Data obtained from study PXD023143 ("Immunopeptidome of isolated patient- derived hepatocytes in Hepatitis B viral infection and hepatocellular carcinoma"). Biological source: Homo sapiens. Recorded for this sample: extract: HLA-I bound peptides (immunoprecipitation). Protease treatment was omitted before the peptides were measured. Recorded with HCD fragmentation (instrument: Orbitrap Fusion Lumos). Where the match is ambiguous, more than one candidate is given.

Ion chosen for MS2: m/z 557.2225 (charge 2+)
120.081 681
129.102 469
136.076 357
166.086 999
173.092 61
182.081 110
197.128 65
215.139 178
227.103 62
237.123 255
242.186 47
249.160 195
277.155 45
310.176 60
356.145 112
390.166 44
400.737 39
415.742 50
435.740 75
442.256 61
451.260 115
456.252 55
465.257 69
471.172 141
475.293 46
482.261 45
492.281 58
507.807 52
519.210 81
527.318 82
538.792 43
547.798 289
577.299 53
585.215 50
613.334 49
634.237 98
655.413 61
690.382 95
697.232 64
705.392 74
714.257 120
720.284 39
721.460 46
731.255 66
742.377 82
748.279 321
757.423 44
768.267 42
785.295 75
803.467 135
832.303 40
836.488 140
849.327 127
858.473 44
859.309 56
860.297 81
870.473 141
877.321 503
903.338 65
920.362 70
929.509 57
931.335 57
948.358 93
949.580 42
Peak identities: 120.081 -> imm F | 136.076 -> imm Y | 166.086 -> y1 | 227.103 -> int PE | 237.123 -> y2 | 356.145 -> int PEE | 390.166 -> b3 | 471.172 -> int PEED | 519.210 -> b4 | 585.215 -> int PEEDN | 634.237 -> b5 | 714.257 -> int PEEDNE | 720.284 -> a6 | 731.255 -> b6-NH3 | 748.279 -> b6 | 849.327 -> a7 | 859.309 -> b7-H2O | 860.297 -> b7-NH3 | 877.321 -> b7 | 920.362 -> a8 | 931.335 -> b8-NH3 | 948.358 -> b8
Top hit: YPEEDNEAF [high]
Mods: none
Formula: C49H64N10O20
Matched intensity: 55%
Bond coverage: 6 of 8
Protein's organism: Homo sapiens
Observed mass: 1112.430 Da
Likely co-fragmented peptide: YLDKGILKY [z=2] - 182.081 -> y1 | 277.155 -> b2 | 310.176 -> y2 | 577.299 -> b5 | 690.382 -> b6 | 721.460 -> y6 | 803.467 -> b7 | 836.488 -> y7